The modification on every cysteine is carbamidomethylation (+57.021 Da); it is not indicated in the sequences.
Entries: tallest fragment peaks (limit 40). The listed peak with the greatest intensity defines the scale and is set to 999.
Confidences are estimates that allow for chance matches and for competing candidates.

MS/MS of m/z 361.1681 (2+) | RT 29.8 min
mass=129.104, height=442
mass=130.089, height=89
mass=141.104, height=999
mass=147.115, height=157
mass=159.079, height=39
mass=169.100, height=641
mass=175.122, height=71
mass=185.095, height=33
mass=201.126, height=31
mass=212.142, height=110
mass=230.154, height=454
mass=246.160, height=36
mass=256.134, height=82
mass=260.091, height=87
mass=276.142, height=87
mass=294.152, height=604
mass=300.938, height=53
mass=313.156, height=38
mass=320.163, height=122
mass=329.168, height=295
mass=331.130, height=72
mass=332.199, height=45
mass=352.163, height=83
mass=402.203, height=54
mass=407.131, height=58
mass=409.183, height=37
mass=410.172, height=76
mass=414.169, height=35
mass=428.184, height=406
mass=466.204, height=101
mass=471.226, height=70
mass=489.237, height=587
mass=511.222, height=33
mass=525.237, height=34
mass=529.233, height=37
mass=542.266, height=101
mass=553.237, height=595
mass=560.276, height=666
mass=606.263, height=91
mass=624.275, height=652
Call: PASGDM(+15.99)K (confident)
Theoretical neutral mass: 720.3112 Da
Precursor error: +14.4 ppm
Intensity explained: 91%
Backbone bonds with an ion: 6 of 6
Peptide ends: one end was not made by the enzyme
What each peak is: {"a2": 141.104, "y6-CH4SO": 560.276, "y6": 624.275, "b2": 169.100, "y2": 294.152, "y5": 553.237, "y5-CH4SO": 489.237, "y2-CH4SO": 230.154, "y1-H2O": 129.104, "b5": 428.184, "parent-CH4SO^2": 329.168, "y1": 147.115, "y4": 466.204, "y6-H2O": 606.263, "y1-NH3": 130.089, "int SGD": 260.091, "y2-H2O": 276.142, "parent-H2O^2": 352.163, "b3": 256.134, "b5-H2O": 410.172, "int ASGD": 331.130, "int SGDM(+15.99)": 407.131, "y4-CH4SO": 402.203, "int AS": 159.079, "b4": 313.156, "y3": 409.183, "b6-CH4SO": 511.222}

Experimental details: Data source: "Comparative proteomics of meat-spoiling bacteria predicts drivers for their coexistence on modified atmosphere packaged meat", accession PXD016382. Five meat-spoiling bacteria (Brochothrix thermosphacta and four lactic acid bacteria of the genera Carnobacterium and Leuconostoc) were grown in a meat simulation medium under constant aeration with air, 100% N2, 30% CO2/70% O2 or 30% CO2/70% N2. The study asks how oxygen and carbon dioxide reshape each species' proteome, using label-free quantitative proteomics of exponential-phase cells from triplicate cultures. Recorded for this sample: material: bacterial cells; medium: meat simulation medium; time: exponential growth phase. The protease here was trypsin. Spectra were recorded on Q Exactive HF-X using HCD fragmentation.